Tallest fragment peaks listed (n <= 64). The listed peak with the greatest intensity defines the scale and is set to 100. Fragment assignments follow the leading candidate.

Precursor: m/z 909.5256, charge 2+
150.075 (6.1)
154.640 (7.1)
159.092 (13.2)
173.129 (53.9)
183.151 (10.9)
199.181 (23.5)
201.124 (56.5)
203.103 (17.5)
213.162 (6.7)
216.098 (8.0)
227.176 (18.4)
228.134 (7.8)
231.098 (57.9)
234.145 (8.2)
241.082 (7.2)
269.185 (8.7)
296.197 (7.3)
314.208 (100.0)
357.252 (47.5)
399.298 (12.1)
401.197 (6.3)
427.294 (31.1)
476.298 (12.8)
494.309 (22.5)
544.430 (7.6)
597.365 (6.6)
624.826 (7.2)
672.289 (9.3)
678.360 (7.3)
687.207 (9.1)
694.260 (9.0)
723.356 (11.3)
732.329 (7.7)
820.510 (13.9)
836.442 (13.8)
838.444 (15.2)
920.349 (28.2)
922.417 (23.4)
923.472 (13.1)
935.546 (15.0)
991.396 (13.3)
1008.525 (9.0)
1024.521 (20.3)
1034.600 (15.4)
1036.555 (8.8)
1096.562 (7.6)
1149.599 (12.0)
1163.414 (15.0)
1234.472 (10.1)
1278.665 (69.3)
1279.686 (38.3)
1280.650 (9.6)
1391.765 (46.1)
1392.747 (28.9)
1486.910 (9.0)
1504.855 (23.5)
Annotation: 357.252 is y3 +PLK | 494.309 is y4 +H | 820.510 is y7 +NVL | 935.546 is y8 +D | 1034.600 is y9 +V | 1278.665 is y11 +DE | 1391.765 is y12 +I | 1504.855 is y13 +L | 201.124 is b2 +SI | 314.208 is b3 +L | 427.294 is b4 +L | 476.298 is y4-H2O | 296.197 is b3-H2O | 173.129 is a2 | 399.298 is a4 | 199.181 is internal IL-CO | 213.162 is internal VL | 227.176 is internal IL
Peptide call: SILLIDEVDNVLHPLK
Reliability: near certain
Molecular formula: C83H140N20O25
Precursor error: +3.7 ppm
Backbone bonds with an ion: 9 of 15
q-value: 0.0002
Precursor neutral mass: 1817.037 Da
Order not fixed by the main ion series: S1-I2, D6-E7, N10-L12, P14-K16
Looks chimeric with: TEIPNFNHLLSIIAGDAPEDDDDSK/3 at m/z 909.43, with 231.098 is b2 | 234.145 is y2 | 694.260 is y6 | 920.349 is y8 | 991.396 is y9 | 1234.472 is y12

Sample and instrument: The sample: organism: Plasmodium falciparum; strain: NF54; extract: streptavidin pull-down of biotinylated proteins; method: nanoLC-MS/MS Orbitrap Exploris 480 DDA positive mode. Digestion: trypsin. Which fragmentation method? HCD.